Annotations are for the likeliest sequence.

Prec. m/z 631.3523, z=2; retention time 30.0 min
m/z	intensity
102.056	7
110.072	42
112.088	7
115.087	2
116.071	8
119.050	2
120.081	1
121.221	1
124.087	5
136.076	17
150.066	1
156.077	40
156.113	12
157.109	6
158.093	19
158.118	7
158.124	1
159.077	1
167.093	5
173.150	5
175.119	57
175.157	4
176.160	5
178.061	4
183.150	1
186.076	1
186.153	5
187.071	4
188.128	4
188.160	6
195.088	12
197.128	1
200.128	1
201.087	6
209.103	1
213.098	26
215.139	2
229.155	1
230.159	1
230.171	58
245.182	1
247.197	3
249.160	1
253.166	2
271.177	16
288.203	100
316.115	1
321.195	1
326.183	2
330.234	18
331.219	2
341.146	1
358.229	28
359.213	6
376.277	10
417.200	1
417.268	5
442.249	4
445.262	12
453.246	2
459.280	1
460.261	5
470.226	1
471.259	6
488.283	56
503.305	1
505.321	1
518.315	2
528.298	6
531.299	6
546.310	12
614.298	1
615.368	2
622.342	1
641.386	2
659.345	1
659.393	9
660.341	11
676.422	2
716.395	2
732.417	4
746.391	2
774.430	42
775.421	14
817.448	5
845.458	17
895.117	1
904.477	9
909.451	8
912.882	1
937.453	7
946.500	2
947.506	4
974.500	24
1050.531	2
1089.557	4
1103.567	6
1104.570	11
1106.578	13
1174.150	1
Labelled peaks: y1 = 175.119, y2 = 288.203, y4 = 488.283, y6 = 716.395, y7 = 817.448, y8 = 904.477, b1 = 358.229, b2 = 445.262, b3 = 546.310, b4 = 659.393, b6 = 845.458, b7 = 974.500, y1-H2O = 157.109, y1-NH3 = 158.093, y2-NH3 = 271.177, y4-NH3 = 471.259, b3-H2O = 528.298, b4-H2O = 641.386, a1 = 330.234, a2 = 417.268, a3 = 518.315, a7 = 946.500, prec-H2O^2+ = 622.342, internal-DA-CO = 159.077, internal-DA = 187.071, internal-TL-H2O = 197.128, internal-AE = 201.087, internal-TL = 215.139, internal-DAE = 316.115, internal-STLD = 417.200, imm(E) = 102.056, imm(R-NH3) = 112.088, whole tag = 230.171
Peptide: [+229.1629]-QSTLDAEIR (0.99)
Mods: a TMT 6/10/11-plex tag on the N-terminus
Calculated monoisotopic mass: 1260.6877 Da
Precursor mass error: +1.9 ppm
Matched intensity: 55%
Cleavages seen: 8 of 8
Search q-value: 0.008
Order not fixed by the main ion series: none

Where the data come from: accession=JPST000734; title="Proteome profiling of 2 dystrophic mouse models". The sample was obtained from Mus musculus. Conditions of this sample: strain: C57BL/6 background; material: tibialis anterior muscle; health: mixed: healthy and Duchenne muscular dystrophy models; time: 80 weeks of age; multiplexed genotypes: wild type, mdx, mdx52 (3 mice each); fraction: IEF fraction 43. Digestion: trypsin. Instrument used: Q Exactive. Fragmentation used: HCD.